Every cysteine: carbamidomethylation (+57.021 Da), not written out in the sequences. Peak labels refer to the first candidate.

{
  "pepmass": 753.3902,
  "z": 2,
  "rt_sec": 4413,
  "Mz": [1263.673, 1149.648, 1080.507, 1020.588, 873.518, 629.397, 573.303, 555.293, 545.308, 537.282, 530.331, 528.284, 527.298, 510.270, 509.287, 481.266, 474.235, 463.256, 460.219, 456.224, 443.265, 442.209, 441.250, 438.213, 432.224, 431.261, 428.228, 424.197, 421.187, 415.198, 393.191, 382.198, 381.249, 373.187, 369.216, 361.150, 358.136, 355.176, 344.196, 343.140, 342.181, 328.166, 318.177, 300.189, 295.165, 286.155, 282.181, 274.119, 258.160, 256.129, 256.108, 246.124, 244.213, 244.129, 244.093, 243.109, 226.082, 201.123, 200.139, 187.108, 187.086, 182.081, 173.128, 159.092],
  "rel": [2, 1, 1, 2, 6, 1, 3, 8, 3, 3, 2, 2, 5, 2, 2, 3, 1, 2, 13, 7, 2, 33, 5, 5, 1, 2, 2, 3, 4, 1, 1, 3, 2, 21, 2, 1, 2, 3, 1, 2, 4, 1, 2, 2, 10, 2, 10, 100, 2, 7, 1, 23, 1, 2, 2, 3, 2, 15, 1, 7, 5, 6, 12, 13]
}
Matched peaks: 226.082 -> b_2-NH3; 243.109 -> b_2; 244.129 -> y_2-NH3; 318.177 -> y_3; 358.136 -> b_3; 431.261 -> y_4; 530.331 -> y_5; 629.397 -> y_6; 873.518 -> y_8; 1020.588 -> y_9; 1263.673 -> y_11
Match: NQDQFPFVVLGNK
Certainty: 0.90
Close rivals: none found
PTMs: none
Chemical formula: C69H104N18O20
Theoretical neutral mass: 1504.7674 Da
Matched intensity: 7%
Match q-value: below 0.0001
Protein match: Small GTPase Rab7A (EHI_192810, A0A8U0WPK6)
Protein positions: 113-125
Neutral mass: 1504.766 Da
Order taken from the database: N1-Q2, P6-F7, G11-K13

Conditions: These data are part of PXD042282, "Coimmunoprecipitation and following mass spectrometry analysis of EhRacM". The sample was sourced from Entamoeba histolytica HM-1:IMSS. The study asks which proteins bind the Rho small GTPase EhRacM, a negative regulator of macropinocytosis in Entamoeba histolytica. HA-tagged EhRacM and an empty HA vector (mock) were expressed in trophozoites, crosslinked, and immunoprecipitated with anti-HA. Three independent co-IP pairs were analysed by shotgun proteomics. Recorded for this sample: strain: HM-1:IMSS; material: trophozoites; genotype: HA-EhRacM overexpression; treatment: DSP crosslinking; medium: BIS medium; extract: anti-HA co-immunoprecipitation eluate. Protease for the digest: trypsin. Measured on Orbitrap Fusion Lumos.